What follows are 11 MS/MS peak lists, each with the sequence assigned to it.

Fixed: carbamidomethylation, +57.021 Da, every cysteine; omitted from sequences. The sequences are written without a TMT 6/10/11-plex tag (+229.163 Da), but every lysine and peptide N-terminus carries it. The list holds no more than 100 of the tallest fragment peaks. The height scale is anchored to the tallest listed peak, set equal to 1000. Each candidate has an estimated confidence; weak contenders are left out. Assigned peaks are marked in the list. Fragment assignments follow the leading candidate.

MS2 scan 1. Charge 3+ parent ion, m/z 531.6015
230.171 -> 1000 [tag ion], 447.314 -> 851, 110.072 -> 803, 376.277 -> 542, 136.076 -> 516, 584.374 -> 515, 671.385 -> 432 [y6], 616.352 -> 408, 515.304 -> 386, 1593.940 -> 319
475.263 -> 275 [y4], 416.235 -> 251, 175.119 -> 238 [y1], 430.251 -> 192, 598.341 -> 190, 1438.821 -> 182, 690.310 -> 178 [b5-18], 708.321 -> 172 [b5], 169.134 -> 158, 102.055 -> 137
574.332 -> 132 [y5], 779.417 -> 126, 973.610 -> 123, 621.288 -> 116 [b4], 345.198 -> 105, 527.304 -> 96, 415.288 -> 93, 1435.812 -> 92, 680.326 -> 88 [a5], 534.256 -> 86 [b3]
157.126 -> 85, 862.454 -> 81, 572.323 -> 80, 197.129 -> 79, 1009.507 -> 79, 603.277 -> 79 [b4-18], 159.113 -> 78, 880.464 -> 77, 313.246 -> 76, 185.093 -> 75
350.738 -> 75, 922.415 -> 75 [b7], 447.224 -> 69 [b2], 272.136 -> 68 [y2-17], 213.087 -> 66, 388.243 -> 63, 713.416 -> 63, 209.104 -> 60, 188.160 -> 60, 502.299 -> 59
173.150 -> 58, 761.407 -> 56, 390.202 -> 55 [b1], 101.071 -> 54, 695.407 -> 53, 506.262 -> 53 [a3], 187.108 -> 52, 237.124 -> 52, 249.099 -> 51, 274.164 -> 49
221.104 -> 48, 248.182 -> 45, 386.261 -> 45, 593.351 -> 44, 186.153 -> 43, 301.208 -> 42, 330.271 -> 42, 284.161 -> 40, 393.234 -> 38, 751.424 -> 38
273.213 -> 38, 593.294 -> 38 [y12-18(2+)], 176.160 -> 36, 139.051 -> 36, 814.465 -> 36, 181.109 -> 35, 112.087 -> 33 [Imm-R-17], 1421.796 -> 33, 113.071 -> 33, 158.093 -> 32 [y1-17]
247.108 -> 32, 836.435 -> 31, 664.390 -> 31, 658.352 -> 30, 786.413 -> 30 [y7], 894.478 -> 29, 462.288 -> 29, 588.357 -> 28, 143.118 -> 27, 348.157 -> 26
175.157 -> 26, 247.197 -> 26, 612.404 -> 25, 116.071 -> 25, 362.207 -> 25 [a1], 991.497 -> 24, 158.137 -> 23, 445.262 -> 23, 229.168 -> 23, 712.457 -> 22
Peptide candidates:
  CGSSSVDPVSVNR 99%

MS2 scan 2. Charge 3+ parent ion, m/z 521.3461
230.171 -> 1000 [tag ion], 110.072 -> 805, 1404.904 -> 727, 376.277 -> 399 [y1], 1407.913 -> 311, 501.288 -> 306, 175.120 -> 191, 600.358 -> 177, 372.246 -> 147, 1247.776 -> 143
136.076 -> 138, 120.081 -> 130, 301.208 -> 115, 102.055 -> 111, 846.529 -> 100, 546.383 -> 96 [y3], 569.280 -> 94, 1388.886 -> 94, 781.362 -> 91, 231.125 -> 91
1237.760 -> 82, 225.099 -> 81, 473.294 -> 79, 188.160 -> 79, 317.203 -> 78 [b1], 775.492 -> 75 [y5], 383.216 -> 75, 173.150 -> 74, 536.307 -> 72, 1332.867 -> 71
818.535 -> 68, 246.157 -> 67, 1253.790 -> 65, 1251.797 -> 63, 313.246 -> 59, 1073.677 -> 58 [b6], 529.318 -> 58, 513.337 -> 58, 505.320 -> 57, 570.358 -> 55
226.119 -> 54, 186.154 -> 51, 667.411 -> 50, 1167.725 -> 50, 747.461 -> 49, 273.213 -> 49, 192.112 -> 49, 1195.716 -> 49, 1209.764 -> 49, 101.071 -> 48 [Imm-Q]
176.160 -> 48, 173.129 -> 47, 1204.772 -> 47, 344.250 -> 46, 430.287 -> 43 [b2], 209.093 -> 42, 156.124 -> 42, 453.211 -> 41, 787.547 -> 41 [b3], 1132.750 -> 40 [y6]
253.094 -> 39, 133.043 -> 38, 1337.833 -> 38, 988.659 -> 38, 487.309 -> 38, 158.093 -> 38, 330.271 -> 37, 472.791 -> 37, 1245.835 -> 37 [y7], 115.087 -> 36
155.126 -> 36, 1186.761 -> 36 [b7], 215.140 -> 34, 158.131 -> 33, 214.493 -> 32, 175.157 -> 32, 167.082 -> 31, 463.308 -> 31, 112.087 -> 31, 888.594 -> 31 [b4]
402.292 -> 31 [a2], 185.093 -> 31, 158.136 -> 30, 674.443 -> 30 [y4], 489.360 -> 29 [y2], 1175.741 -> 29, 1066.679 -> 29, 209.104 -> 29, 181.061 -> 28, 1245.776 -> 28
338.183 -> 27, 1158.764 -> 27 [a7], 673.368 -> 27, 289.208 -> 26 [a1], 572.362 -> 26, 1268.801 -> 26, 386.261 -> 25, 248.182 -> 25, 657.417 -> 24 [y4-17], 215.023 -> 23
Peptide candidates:
  SIKTQGLK 90%

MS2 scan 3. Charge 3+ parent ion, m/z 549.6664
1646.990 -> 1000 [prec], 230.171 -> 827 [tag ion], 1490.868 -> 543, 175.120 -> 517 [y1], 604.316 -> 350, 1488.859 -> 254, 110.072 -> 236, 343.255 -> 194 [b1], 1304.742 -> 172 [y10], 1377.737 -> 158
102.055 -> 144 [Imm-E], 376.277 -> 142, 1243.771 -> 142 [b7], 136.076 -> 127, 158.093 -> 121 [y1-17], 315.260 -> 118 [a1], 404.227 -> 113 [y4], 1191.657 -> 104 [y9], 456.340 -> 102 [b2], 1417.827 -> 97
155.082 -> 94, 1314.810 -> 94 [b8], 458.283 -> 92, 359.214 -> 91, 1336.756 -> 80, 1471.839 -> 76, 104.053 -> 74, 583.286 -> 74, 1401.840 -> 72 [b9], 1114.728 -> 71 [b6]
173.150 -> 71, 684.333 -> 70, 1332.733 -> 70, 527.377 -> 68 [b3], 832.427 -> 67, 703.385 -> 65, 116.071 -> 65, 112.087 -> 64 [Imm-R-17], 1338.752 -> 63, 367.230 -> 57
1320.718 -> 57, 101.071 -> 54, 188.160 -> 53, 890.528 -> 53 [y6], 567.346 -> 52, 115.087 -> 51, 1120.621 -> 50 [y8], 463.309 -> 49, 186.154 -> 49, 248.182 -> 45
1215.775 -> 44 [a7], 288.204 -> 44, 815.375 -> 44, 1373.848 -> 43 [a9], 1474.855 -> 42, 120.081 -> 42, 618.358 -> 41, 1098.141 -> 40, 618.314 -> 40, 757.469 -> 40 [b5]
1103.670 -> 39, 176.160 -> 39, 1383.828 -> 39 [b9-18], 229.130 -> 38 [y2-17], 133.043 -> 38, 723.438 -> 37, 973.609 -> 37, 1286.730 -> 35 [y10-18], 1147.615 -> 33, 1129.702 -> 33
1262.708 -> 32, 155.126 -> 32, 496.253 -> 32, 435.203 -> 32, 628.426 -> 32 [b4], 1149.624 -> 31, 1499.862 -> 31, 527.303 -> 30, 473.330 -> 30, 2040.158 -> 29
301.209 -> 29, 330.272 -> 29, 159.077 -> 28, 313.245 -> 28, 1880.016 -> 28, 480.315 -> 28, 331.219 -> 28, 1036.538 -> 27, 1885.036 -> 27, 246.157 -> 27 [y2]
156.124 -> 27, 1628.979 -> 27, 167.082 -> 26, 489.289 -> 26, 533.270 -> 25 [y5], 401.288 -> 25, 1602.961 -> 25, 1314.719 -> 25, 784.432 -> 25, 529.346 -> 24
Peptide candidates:
  LLATEKEASAR 99%

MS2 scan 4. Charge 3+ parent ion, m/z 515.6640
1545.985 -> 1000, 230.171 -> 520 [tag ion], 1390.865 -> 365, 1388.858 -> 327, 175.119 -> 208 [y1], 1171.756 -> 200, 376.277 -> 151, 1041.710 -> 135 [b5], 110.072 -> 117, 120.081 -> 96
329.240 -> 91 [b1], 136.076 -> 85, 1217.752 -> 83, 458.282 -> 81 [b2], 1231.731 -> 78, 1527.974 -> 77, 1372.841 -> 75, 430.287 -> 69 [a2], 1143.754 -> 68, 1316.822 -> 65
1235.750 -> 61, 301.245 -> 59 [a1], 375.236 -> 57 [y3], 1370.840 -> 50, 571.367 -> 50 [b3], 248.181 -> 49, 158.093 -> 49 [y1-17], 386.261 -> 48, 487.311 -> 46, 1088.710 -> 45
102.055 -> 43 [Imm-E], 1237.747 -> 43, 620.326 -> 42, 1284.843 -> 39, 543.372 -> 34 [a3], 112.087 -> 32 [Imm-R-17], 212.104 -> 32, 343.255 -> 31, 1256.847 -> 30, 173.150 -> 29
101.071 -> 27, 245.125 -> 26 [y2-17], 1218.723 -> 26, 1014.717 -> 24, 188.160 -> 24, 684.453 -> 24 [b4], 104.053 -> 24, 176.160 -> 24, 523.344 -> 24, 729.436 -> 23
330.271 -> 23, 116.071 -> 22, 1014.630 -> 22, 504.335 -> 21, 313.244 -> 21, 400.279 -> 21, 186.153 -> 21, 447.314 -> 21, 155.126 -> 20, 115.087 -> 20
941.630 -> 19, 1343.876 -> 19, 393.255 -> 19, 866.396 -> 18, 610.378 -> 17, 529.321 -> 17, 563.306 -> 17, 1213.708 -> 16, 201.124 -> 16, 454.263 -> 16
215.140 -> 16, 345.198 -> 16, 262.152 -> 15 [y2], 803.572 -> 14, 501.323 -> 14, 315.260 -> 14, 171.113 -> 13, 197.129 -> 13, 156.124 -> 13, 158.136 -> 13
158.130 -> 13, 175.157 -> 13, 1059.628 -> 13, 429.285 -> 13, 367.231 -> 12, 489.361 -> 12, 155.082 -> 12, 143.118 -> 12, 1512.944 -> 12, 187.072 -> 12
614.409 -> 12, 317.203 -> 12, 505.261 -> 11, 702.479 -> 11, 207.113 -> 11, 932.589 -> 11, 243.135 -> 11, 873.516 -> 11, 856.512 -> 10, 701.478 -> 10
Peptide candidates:
  VELLKELSR 99%

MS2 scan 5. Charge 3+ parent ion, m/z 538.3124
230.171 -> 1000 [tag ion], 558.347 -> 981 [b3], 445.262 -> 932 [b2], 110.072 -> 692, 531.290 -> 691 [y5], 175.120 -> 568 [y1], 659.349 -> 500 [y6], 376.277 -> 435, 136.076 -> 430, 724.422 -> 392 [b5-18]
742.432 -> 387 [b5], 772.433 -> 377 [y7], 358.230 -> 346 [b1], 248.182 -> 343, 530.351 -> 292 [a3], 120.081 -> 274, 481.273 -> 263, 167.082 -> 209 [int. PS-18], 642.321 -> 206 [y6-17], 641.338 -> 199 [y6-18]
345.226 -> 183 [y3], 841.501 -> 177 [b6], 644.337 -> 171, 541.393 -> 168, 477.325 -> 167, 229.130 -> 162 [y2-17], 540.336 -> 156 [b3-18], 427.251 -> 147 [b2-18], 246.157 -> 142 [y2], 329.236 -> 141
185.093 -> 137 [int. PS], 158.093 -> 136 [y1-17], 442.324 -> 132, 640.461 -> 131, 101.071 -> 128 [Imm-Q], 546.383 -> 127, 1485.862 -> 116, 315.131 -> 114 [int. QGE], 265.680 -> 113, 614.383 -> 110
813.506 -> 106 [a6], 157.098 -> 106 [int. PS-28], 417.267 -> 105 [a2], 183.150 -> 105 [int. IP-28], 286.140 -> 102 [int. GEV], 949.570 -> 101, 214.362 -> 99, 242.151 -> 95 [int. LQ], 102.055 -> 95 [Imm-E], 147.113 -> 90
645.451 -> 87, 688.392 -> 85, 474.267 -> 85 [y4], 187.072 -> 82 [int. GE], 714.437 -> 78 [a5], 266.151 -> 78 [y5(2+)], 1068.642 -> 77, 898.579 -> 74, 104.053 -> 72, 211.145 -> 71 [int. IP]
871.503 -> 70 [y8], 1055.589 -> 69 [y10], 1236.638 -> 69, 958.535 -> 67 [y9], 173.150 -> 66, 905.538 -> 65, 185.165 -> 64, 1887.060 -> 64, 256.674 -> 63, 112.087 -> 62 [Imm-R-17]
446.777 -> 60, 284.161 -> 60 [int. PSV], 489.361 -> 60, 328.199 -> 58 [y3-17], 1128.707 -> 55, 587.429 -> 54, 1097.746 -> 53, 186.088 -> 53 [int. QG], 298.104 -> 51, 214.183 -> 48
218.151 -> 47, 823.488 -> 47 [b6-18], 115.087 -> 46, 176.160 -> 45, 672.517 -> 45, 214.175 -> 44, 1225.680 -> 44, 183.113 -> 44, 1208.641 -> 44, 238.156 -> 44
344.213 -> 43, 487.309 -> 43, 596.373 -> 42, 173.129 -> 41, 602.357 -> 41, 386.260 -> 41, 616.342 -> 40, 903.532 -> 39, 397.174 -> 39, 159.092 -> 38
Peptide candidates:
  QSIPSVLQGEVAR 99%

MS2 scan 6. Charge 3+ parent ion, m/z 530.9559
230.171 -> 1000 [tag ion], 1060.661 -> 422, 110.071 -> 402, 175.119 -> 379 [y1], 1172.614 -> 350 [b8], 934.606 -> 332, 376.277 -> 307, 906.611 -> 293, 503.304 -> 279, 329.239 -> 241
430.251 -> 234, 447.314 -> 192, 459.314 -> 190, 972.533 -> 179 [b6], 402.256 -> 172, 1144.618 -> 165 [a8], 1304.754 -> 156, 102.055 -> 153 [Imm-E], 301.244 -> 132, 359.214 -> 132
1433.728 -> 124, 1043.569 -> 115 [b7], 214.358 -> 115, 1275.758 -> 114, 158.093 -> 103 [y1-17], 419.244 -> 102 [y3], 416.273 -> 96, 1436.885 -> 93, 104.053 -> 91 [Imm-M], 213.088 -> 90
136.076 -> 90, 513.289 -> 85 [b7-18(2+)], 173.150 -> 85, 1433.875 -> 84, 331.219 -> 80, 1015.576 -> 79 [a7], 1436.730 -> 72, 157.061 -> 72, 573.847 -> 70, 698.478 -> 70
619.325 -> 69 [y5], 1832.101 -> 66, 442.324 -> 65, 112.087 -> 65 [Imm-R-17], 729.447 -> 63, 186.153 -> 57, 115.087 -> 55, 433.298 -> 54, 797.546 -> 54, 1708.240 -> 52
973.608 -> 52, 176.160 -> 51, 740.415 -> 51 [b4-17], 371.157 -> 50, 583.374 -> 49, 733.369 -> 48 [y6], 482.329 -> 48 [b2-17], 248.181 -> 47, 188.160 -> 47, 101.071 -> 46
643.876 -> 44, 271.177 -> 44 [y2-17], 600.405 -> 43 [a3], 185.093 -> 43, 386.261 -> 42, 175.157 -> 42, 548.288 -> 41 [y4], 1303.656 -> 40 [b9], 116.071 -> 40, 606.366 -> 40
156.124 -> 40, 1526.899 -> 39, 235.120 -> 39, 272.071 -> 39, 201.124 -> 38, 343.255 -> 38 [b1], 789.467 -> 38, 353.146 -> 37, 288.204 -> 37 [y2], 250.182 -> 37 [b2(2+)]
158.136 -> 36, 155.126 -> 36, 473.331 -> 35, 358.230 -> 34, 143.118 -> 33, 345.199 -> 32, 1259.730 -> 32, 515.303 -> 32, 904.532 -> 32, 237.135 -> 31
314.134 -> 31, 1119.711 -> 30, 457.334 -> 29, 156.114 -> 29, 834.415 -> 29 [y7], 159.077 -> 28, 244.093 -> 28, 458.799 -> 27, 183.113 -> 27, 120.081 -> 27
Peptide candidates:
  LREETNAEMLR 99%

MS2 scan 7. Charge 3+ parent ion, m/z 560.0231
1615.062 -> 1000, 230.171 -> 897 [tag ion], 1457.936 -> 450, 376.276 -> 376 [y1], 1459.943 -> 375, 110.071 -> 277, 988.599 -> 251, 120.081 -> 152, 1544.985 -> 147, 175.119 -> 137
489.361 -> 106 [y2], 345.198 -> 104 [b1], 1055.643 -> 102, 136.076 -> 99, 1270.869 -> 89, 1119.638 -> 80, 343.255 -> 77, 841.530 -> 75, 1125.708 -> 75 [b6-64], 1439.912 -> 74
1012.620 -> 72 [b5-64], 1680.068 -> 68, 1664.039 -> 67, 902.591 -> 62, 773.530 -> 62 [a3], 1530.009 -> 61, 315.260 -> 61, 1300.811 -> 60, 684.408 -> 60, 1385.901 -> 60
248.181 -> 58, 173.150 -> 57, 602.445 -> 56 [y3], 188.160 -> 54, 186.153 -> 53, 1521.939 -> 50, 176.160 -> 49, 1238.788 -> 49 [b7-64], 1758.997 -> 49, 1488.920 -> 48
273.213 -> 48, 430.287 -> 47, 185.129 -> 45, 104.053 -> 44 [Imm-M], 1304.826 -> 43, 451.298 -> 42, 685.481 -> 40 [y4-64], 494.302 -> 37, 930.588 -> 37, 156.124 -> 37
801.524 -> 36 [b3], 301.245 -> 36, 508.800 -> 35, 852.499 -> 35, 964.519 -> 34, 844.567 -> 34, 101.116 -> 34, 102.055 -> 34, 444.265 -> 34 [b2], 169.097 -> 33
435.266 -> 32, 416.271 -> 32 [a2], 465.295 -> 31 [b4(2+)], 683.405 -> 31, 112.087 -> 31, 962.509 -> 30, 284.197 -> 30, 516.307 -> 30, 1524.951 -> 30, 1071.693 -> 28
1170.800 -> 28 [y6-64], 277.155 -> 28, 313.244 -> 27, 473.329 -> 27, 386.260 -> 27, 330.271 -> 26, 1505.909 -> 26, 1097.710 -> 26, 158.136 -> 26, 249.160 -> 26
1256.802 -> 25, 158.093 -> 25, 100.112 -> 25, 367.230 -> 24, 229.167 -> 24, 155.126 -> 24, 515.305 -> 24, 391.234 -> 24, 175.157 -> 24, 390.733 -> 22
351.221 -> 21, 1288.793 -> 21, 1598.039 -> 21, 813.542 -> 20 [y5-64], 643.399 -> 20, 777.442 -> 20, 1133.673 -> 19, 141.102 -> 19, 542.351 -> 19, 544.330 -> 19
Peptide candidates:
  DVKQM(ox)LLK 90%

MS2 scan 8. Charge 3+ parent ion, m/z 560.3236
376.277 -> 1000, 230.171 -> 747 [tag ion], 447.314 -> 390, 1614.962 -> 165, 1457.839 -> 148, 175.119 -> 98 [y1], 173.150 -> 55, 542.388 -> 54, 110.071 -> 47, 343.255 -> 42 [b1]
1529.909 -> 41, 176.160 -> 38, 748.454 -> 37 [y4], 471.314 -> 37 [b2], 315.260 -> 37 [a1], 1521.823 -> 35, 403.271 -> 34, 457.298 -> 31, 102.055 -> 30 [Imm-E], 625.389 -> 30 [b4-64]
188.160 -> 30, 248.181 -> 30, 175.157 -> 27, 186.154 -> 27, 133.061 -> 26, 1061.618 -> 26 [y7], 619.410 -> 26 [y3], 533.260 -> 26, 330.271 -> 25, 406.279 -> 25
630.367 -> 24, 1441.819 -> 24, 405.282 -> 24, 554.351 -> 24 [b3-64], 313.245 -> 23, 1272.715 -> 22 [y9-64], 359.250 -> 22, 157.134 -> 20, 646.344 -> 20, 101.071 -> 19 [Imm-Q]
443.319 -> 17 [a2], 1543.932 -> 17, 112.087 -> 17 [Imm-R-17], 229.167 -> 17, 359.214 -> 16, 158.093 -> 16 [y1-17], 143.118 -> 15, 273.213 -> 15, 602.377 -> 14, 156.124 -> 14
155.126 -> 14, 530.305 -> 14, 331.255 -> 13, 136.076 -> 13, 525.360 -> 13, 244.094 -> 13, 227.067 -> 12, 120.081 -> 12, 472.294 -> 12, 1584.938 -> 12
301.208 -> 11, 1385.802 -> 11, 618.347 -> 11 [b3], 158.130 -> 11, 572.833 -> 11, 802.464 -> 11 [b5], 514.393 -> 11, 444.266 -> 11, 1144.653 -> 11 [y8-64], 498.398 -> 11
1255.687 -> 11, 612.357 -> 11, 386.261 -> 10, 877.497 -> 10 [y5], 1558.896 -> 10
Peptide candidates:
  LQM(ox)AIEESKR 90%

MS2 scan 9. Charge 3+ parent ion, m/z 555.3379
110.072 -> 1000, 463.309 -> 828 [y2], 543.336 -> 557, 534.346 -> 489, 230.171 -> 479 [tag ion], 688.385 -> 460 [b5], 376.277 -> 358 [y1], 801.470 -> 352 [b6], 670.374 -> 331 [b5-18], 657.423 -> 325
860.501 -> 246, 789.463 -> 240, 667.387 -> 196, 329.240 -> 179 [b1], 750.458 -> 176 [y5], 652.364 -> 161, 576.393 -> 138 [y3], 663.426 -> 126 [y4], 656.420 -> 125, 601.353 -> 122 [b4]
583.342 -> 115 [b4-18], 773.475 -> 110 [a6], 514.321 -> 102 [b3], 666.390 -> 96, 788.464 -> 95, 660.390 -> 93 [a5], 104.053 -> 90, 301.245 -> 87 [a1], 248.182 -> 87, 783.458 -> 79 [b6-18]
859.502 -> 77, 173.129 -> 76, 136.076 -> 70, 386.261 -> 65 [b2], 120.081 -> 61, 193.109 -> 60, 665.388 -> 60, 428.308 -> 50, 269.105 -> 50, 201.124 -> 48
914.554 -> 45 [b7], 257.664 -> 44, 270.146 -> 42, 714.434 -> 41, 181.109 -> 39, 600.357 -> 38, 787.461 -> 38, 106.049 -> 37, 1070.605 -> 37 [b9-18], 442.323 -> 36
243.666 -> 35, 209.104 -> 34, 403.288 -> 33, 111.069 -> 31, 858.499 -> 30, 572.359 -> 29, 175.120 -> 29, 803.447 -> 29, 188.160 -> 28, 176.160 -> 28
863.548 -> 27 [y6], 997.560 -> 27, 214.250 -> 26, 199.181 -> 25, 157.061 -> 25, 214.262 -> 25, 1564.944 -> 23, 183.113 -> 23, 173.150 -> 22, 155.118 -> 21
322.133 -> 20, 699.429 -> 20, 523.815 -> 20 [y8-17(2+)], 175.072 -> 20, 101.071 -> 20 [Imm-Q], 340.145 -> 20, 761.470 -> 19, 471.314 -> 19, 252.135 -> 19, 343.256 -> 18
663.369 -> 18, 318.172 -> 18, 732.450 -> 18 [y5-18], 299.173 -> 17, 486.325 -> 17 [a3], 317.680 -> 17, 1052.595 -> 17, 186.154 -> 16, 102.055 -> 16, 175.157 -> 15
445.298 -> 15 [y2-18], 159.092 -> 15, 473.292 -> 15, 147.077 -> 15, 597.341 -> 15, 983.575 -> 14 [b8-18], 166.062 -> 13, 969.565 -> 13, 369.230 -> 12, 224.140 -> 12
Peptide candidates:
  VGQSSLLSSLSK 99%

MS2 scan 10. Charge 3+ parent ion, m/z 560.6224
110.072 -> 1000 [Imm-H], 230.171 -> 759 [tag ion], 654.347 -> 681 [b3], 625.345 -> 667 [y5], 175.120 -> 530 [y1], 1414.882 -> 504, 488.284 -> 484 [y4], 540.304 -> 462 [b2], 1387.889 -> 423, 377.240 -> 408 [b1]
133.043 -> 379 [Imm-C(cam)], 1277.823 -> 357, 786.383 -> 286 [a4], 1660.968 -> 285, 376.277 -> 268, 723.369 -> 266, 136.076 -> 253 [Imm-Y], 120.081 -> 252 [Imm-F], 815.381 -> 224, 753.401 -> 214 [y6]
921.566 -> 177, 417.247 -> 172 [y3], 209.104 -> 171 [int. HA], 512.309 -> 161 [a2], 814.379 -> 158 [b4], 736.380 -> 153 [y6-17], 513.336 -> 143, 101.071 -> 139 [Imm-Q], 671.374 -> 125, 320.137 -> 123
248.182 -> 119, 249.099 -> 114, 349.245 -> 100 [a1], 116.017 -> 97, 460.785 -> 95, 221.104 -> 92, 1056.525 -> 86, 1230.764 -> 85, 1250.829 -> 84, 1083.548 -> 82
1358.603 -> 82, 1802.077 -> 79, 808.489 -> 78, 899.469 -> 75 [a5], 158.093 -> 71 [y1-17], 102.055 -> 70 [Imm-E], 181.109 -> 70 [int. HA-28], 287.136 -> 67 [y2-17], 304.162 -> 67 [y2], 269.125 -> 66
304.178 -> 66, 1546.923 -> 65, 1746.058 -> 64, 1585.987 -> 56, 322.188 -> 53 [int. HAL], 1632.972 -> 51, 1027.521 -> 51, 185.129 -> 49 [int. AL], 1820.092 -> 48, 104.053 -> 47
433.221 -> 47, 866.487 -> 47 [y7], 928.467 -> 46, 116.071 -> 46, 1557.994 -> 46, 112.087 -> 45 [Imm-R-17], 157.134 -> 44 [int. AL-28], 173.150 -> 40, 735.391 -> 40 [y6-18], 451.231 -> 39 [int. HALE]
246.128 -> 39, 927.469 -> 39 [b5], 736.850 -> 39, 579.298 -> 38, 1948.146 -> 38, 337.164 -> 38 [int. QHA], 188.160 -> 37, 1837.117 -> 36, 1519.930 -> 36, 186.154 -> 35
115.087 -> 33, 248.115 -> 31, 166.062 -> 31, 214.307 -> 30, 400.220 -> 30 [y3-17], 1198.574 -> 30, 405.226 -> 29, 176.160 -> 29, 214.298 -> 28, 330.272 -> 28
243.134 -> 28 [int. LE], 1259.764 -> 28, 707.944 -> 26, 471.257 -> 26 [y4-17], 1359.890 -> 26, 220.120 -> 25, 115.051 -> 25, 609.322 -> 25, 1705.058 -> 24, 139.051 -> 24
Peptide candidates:
  FYNCLQHALER 99%

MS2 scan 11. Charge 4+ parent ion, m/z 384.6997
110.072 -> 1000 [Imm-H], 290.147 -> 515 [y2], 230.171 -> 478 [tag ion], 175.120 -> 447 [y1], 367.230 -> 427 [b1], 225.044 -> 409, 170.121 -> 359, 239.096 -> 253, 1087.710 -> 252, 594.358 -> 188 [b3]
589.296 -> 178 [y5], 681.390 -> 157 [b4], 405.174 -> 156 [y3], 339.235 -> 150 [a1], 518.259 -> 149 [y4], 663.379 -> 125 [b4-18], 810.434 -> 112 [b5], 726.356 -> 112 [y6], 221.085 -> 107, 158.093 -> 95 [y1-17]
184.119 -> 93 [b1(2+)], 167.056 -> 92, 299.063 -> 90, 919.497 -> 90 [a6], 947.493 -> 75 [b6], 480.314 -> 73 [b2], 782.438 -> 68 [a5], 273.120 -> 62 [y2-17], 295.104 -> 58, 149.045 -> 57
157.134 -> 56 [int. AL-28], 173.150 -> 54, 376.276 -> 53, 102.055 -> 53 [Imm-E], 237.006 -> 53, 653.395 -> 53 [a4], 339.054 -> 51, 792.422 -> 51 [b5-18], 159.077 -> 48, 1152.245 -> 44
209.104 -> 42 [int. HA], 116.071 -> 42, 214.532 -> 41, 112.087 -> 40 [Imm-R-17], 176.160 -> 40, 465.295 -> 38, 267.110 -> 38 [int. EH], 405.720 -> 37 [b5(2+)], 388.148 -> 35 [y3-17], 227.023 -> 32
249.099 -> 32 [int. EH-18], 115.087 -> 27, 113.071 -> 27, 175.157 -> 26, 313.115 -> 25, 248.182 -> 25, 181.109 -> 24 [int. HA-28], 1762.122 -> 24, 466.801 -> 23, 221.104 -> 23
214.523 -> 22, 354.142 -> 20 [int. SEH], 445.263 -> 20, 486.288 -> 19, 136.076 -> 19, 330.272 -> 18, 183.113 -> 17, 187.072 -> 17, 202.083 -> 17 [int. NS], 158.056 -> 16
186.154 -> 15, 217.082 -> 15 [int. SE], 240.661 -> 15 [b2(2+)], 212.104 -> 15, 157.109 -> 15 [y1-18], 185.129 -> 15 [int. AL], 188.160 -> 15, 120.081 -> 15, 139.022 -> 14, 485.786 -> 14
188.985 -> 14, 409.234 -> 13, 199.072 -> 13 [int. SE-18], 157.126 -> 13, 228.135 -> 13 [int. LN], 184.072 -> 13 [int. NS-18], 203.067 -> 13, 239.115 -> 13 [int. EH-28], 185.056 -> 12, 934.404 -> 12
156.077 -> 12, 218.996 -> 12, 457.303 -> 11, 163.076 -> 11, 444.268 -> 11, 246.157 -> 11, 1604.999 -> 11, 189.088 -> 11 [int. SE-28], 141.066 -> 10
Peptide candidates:
  HLNSEHALDDR 99%

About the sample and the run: The analysed material came from Homo sapiens. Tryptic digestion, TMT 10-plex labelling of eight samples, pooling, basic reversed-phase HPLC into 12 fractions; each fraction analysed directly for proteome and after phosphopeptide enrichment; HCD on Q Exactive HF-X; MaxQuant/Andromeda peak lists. Cleavage enzyme: trypsin. What were the spectra measured on? Q Exactive HF-X. Charge deconvolution was applied to those fragments whose charge was readable.